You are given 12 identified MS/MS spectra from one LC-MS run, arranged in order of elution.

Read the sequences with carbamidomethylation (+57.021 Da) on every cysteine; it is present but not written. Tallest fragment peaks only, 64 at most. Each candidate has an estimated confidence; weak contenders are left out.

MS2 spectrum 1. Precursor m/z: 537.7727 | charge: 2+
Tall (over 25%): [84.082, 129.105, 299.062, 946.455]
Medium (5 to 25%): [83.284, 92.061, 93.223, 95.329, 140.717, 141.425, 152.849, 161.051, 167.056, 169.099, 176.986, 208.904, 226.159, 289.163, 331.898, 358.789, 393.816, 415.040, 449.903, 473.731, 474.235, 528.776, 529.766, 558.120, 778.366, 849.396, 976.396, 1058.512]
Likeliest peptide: KPATAGMENR
Conf.: very likely, 90%
Calculated monoisotopic mass: 1073.5288 Da
Error: +1.9 ppm
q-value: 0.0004
Protein match: Cytosol non-specific dipeptidase (pepD, P15288)
Ion assignments:
ion	m/z
imm(K-NH3)	84.082
b2	226.159
y2	289.163
y9²⁺	473.731
p-H2O²⁺	528.776
y7	778.366
y8	849.396
y9	946.455

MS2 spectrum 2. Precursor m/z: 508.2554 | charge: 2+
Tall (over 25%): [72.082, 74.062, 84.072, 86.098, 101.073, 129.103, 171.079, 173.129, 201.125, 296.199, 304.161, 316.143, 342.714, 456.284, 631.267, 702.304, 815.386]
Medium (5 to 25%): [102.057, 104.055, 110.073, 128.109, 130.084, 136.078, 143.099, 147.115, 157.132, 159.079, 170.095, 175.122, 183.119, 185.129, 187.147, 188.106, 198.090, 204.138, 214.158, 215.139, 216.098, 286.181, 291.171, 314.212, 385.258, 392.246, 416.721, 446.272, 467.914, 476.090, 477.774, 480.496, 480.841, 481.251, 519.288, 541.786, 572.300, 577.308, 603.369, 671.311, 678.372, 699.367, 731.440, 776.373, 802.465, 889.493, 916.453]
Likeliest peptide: VTIAPDDER
Conf.: near certain, 99%
Calculated monoisotopic mass: 1014.4982 Da
Error: -1.9 ppm
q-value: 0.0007
Protein match: tRNA-modifying protein YgfZ (ygfZ, Q8XD41)
Ion assignments:
ion	m/z
imm(V)	72.082
imm(T)	74.062
imm(L/I)	86.098
imm(E)	102.057
a2	173.129
y1	175.122
b2	201.125
internal TIA	286.181
b3-H2O	296.199
y2	304.161
b3	314.212
y5²⁺	316.143
y5	631.267
y6	702.304
y7	815.386
y8	916.453

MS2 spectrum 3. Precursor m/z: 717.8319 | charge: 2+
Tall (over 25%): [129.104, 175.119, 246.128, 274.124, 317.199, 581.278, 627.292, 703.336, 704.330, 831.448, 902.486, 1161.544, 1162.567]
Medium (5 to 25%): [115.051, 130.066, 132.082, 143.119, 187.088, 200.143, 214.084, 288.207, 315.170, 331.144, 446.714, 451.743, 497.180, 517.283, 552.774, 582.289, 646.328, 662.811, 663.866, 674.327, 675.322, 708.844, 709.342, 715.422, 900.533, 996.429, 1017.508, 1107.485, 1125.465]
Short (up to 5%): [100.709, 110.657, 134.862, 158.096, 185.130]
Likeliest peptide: SWGSDAKGEAEAAR
Conf.: near certain, 99%
Calculated monoisotopic mass: 1433.6535 Da
Error: -3.0 ppm
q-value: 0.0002
Protein match: Uncharacterized protein YgaM (ygaM, P0ADQ9)
Ion assignments:
ion	m/z
y1-NH3	158.096
y1	175.119
internal AK	200.143
a2	246.128
b2	274.124
internal DAK	315.170
y3	317.199
b3	331.144
y9²⁺	451.743
y5	517.283
y11²⁺	552.774
y12²⁺	581.278
y6	646.328
y13²⁺	674.327
y7	703.336
p-H2O²⁺	708.844
p-NH3²⁺	709.342
y8	831.448
y9	902.486
y10	1017.508
y12	1161.544

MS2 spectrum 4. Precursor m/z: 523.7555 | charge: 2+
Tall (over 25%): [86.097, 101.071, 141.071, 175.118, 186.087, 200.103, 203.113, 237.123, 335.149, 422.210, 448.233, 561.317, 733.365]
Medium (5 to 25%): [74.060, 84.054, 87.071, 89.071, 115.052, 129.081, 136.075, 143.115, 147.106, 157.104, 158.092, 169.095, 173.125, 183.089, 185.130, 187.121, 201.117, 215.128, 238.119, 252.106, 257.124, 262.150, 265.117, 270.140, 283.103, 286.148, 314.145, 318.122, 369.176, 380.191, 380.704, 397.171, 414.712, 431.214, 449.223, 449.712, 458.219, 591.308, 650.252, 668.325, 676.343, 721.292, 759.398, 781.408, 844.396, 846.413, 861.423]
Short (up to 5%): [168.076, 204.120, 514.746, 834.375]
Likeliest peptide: GGAQGDLLCR
Conf.: near certain, 99%
Calculated monoisotopic mass: 1045.4975 Da
Error: -1.0 ppm
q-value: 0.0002
Protein match: Chaperone protein DnaJ (dnaJ, Q8XA65)
Ion assignments:
ion	m/z
imm(L/I)	86.097
imm(Q)	101.071
a3	158.092
b3-H2O	168.076
y1	175.118
b3	186.087
internal AQ	200.103
internal GAQ	257.124
a4	286.148
b4	314.145
y2-NH3	318.122
y2	335.149
y7-H2O²⁺	422.210
y7²⁺	431.214
y3	448.233
y8-NH3²⁺	458.219
p-H2O²⁺	514.746
y4	561.317
y5	676.343
y6	733.365
y7-NH3	844.396
y7	861.423

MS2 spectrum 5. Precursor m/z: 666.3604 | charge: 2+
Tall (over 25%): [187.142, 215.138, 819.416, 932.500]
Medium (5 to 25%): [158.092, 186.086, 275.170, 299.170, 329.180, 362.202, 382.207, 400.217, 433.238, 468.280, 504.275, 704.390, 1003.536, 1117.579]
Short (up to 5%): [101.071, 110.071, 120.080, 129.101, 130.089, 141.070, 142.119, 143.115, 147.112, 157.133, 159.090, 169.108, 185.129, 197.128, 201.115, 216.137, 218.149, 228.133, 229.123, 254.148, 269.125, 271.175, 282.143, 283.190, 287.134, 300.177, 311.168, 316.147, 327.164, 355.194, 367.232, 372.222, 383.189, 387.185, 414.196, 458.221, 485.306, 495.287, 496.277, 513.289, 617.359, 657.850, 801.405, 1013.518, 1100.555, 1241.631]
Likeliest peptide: TLNAIDSLAASGAK
Conf.: near certain, 99%
Calculated monoisotopic mass: 1330.7092 Da
Error: -2.2 ppm
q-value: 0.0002
Protein match: L-arabinose-binding periplasmic protein (araF, P02924)
Ion assignments:
ion	m/z
y1-H2O	129.101
y1	147.112
internal AI-CO	157.133
internal NA-CO	158.092
internal AI	185.129
internal NA	186.086
a2	187.142
b2-H2O	197.128
b2	215.138
y2	218.149
internal LN	228.133
y3	275.170
internal AASG	287.134
internal LNA	299.170
y7-H2O²⁺	300.177
b3-H2O	311.168
internal IDS	316.147
b3	329.180
y4	362.202
a4	372.222
b4-H2O	382.207
b4-NH3	383.189
internal AIDS	387.185
b4	400.217
internal NAID	414.196
y5	433.238
b5-H2O	495.287
b5-NH3	496.277
y6	504.275
y7	617.359
p-NH3²⁺	657.850
y8	704.390
y9-H2O	801.405
y9	819.416
y10	932.500
y11	1003.536
y12-NH3	1100.555
y12	1117.579

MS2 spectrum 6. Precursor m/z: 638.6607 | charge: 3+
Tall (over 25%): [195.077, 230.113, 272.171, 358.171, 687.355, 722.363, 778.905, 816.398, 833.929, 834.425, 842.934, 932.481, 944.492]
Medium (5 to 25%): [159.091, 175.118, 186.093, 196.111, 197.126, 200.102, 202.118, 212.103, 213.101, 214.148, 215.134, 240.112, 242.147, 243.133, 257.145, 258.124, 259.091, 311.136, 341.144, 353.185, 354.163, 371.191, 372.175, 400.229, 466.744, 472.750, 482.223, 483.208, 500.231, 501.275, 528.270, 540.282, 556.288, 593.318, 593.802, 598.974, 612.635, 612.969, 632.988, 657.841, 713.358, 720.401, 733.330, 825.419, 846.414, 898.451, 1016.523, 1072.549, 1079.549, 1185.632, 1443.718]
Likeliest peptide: TQQIEELQKEWTQPR
Conf.: near certain, 99%
Calculated monoisotopic mass: 1912.9643 Da
Error: -2.1 ppm
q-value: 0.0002
Protein match: Isocitrate lyase (aceA, P0A9G6)
Ion assignments:
ion	m/z
imm(W)	159.091
y1	175.118
a2	202.118
b2-H2O	212.103
b2	230.113
internal QI	242.147
internal IE	243.133
internal EE	259.091
y2	272.171
b3-NH3	341.144
internal IEE-H2O	354.163
b3	358.171
internal QIE	371.191
internal IEE	372.175
y3	400.229
y7²⁺	472.750
internal QIEE	500.231
y4	501.275
y8-NH3²⁺	528.270
y9²⁺	593.318
p-NH3³⁺	632.988
y10²⁺	657.841
y5	687.355
y11-H2O²⁺	713.358
y11²⁺	722.363
y12²⁺	778.905
y6	816.398
y13-H2O²⁺	833.929
y13-NH3²⁺	834.425
y13²⁺	842.934
y14-NH3²⁺	898.451
y7	944.492
y8	1072.549
y9	1185.632
y11	1443.718

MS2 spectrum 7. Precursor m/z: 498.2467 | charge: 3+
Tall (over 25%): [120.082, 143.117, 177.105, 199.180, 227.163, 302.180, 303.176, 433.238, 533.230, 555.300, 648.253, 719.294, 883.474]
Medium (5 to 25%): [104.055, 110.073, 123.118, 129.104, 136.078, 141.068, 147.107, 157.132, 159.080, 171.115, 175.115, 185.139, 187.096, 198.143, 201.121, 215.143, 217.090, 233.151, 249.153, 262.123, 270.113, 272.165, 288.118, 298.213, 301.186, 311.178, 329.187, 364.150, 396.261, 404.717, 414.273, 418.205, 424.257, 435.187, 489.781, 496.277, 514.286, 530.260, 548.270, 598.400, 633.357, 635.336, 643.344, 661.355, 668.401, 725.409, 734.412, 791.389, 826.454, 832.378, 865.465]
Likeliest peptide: IIASEFLADDDQR
Conf.: near certain, 99%
Calculated monoisotopic mass: 1491.7205 Da
Error: -1.5 ppm
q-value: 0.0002
Protein match: Aldose 1-epimerase (galM, P0A9C3)
Ion assignments:
ion	m/z
imm(F)	120.082
a2	199.180
internal ASE	288.118
b3	298.213
y2	303.176
internal SEF	364.150
y3	418.205
internal ASEF	435.187
b5-H2O	496.277
b5	514.286
y4	533.230
a6	633.357
b6-H2O	643.344
y5	648.253
b6	661.355
y6	719.294
y7	832.378

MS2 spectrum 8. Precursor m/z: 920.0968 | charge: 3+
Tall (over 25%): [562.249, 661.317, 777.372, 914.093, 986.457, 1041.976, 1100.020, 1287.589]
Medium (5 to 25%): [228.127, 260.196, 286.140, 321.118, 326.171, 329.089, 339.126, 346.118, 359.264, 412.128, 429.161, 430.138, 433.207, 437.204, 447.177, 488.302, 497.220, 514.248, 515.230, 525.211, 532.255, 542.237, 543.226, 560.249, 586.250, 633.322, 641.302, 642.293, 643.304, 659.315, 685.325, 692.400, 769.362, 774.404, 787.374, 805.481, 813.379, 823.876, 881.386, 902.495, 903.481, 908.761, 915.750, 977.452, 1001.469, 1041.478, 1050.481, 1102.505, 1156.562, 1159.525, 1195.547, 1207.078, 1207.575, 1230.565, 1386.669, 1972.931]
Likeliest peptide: QGCTIVQPLDMEVGAGTSHPMTCLR
Conf.: near certain, 99%
Calculated monoisotopic mass: 2757.2707 Da
Error: -0.8 ppm
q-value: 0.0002
Protein match: Glycine--tRNA ligase alpha subunit (glyQ, P67026)
Ion assignments:
ion	m/z
internal EVG	286.140
internal PLD	326.171
b3-NH3	329.089
b3	346.118
b4-H2O	429.161
b4-NH3	430.138
y4-NH3	532.255
b5-H2O	542.237
b5-NH3	543.226
b5	560.249
internal PLDME	586.250
b6-H2O	641.302
b6-NH3	642.293
b6	659.315
y13-NH3²⁺	685.325
b7-H2O	769.362
y6	777.372
b7	787.374
y15²⁺	823.876
y16²⁺	881.386
p-H2O³⁺	914.093
y18-H2O²⁺	977.452
y18²⁺	986.457
y8	1001.469
y19-H2O²⁺	1041.478
y19-NH3²⁺	1041.976
y19²⁺	1050.481
y20²⁺	1100.020
y9	1102.505
y21²⁺	1156.562
y10	1159.525
y22²⁺	1207.078
y22²⁺ iso1	1207.575
y11	1230.565
y12	1287.589
y13	1386.669

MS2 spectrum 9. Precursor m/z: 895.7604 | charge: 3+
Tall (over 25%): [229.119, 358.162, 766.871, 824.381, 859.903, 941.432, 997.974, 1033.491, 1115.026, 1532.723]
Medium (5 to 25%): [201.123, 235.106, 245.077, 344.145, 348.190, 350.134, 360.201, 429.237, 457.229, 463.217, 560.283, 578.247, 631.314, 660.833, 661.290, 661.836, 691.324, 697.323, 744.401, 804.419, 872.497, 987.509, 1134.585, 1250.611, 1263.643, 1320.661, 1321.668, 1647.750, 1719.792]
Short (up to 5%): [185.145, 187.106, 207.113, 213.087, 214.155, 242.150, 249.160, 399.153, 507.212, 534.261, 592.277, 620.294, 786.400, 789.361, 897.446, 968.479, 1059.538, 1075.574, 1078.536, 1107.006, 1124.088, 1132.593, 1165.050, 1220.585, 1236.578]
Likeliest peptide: LDEVYALYADPDADFDKLAAEQGR
Conf.: near certain, 99%
Calculated monoisotopic mass: 2684.2606 Da
Error: -0.5 ppm
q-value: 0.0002
Protein match: Energy-dependent translational throttle protein EttA (ettA, P0A9W4)
Ion assignments:
ion	m/z
a2	201.123
internal YA-CO	207.113
internal DP	213.087
b2	229.119
internal YA	235.106
internal DE	245.077
internal DEV	344.145
internal YAL	348.190
internal YAD	350.134
b3	358.162
y3	360.201
internal ADPD	399.153
a4	429.237
b4	457.229
internal EVYA	463.217
internal DEVY	507.212
y5	560.283
b5	620.294
y6	631.314
y12²⁺	660.833
b6	691.324
y7	744.401
y14²⁺	766.871
b7-H2O	786.400
b7	804.419
y15²⁺	824.381
y16²⁺	859.903
y8	872.497
y17²⁺	941.432
y9	987.509
y18²⁺	997.974
y19²⁺	1033.491
y20²⁺	1115.026
y10	1134.585
y22-NH3²⁺	1220.585
b11	1250.611
y12	1320.661
y12 iso1	1321.668
y14	1532.723
y15	1647.750

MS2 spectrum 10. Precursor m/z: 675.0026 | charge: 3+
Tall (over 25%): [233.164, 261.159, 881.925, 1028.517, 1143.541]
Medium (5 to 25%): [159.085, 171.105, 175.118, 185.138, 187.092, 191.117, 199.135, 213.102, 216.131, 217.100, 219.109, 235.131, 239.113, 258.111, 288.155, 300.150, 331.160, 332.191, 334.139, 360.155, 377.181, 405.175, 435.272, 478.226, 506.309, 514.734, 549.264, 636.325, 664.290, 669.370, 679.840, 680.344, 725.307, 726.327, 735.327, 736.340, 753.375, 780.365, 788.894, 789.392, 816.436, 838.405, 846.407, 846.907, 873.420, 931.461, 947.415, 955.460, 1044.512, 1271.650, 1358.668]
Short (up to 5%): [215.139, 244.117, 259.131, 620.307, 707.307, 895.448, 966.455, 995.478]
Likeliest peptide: LFADAFSKDPDFYAFIR
Conf.: near certain, 99%
Calculated monoisotopic mass: 2021.9887 Da
Error: -1.4 ppm
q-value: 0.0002
Protein match: Modulator of FtsH protease HflC (hflC, P0ABC5)
Ion assignments:
ion	m/z
y1	175.118
a2	233.164
b2	261.159
internal SKD	331.160
b3	332.191
internal FAD	334.139
internal PDF	360.155
internal FADA	405.175
y3	435.272
internal FSKD	478.226
y4	506.309
y10²⁺	636.325
y5	669.370
y11²⁺	679.840
y11²⁺ iso1	680.344
y12²⁺	753.375
y13²⁺	788.894
y13²⁺ iso1	789.392
y6	816.436
y14²⁺	846.407
y14²⁺ iso1	846.907
y15-NH3²⁺	873.420
y15²⁺	881.925
y7	931.461
y16²⁺	955.460
b9	995.478
y8	1028.517
y9	1143.541
y10	1271.650
y11	1358.668

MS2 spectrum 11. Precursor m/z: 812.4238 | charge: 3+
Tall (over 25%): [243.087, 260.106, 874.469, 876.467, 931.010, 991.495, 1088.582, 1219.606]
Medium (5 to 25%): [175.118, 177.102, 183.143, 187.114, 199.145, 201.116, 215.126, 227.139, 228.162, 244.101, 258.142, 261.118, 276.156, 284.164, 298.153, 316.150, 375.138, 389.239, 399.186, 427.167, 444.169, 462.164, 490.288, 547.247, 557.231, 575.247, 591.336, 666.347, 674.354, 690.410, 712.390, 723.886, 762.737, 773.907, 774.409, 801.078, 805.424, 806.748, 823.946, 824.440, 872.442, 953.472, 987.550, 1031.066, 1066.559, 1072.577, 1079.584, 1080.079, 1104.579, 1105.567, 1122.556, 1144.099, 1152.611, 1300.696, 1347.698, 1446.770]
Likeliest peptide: MQDSILTTVVKDIDGEVTTLEK
Conf.: near certain, 99%
Calculated monoisotopic mass: 2434.2513 Da
Error: -0.7 ppm
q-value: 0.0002
Protein match: Thioredoxin/glutathione peroxidase BtuE (btuE, P06610)
Ion assignments:
ion	m/z
internal VV	199.145
y2-H2O	258.142
b2	260.106
y2	276.156
internal DSI	316.150
b3	375.138
y3	389.239
b4	462.164
y4	490.288
b5	575.247
y5	591.336
b12²⁺	666.347
y12²⁺	674.354
y6	690.410
y13²⁺	723.886
p-NH3³⁺	806.748
y15²⁺	823.946
y15²⁺ iso1	824.440
y16²⁺	874.469
y8	876.467
y17²⁺	931.010
y18²⁺	987.550
y9	991.495
y19²⁺	1031.066
y20-H2O²⁺	1079.584
y20-NH3²⁺	1080.079
y10	1104.579
y21-NH3²⁺	1144.099
y21²⁺	1152.611
y11	1219.606
y12	1347.698
y13	1446.770

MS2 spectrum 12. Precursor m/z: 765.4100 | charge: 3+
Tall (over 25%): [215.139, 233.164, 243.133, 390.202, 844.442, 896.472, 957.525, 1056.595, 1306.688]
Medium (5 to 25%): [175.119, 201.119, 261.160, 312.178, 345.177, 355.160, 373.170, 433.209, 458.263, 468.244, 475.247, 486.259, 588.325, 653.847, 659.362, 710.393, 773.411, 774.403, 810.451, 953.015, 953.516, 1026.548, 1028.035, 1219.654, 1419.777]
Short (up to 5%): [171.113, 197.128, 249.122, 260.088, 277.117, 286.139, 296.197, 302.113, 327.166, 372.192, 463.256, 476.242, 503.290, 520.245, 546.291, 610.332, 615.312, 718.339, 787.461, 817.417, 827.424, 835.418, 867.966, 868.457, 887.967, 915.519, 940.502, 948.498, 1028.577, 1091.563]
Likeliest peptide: LEFLGDSILSYVIANALYHR
Conf.: near certain, 99%
Calculated monoisotopic mass: 2293.2107 Da
Error: -1.1 ppm
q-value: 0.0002
Protein match: Ribonuclease 3 (rnc, P0A7Y2)
Ion assignments:
ion	m/z
internal LG	171.113
y1	175.119
a2	215.139
internal FL-CO	233.164
b2	243.133
internal EF-CO	249.122
internal GDS	260.088
internal FL	261.160
internal EF	277.117
internal LGD	286.139
y2	312.178
b3-H2O	372.192
internal LGDS	373.170
b3	390.202
internal FLGD	433.209
internal LSYV	463.256
b4	503.290
y4	588.325
y10²⁺	610.332
y11²⁺	653.847
y5	659.362
y12²⁺	710.393
y6	773.411
y14²⁺	810.451
y7	844.442
y15²⁺	867.966
y16-NH3²⁺	887.967
y16²⁺	896.472
y8-NH3	940.502
y17²⁺	953.015
y17²⁺ iso1	953.516
y8	957.525
y18²⁺	1026.548
y9	1056.595
y10	1219.654
y11	1306.688
y12	1419.777

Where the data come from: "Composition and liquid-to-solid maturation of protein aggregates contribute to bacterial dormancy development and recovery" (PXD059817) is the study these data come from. The analysed material came from Escherichia coli. The sample: material: cells; extract: insoluble protein aggregates (detergent-washed pellet). Proteolytic enzyme: trypsin. MS instrument: Q Exactive HF.